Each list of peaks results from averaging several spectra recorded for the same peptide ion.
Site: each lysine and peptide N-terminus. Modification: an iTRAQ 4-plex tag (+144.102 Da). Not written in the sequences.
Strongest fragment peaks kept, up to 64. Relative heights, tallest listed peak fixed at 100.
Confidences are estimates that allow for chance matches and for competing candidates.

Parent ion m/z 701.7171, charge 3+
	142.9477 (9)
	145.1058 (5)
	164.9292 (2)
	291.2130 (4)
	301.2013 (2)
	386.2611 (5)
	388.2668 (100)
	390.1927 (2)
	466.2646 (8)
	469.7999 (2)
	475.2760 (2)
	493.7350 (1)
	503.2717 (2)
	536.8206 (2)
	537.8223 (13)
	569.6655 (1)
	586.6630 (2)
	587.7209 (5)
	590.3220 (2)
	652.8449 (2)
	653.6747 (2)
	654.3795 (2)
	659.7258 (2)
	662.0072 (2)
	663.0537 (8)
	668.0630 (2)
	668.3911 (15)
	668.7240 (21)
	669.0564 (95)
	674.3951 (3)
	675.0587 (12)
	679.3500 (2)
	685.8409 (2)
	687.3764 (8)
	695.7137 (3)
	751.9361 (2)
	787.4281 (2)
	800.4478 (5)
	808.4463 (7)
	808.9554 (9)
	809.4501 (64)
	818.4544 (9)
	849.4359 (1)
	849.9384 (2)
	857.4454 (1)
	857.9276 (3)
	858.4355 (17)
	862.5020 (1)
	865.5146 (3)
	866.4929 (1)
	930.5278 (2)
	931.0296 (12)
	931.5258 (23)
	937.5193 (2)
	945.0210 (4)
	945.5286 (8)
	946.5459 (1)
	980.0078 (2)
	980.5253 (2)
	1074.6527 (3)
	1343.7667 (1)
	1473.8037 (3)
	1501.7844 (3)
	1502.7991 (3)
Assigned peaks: y1 +K at 291.2130 | y2 +P at 388.2668 | y7 at 1074.6527 | y7^2 at 537.8223 | b2 +MN at 390.1927 | b3 +L at 503.2717 | b5 +SK at 862.5020 | b11^2 at 858.4355 | y12-98^2 at 865.5146 | b6-98 at 931.5258 | b6-98^2 at 466.2646 | b10-98^2 at 751.9361 | b11-98^2 at 809.4501 | b11-18^2 at 849.4359 | b11-17^2 at 849.9384 | a3 at 475.2760 | precursor-98^3 at 669.0564 | precursor-18^3 at 695.7137 | int. TKTD at 590.3220 | int. PTKTD at 687.3764 | whole tag at 145.1058
Putative peptide: MNLSKS(+79.97)PTKTDPK
Confidence in the match: high
Protein: DBIRD complex subunit ZNF326 (Znf326, O88291)
Organism: Mus musculus

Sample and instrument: Species: Mus musculus. Fragment ions were generated by HCD.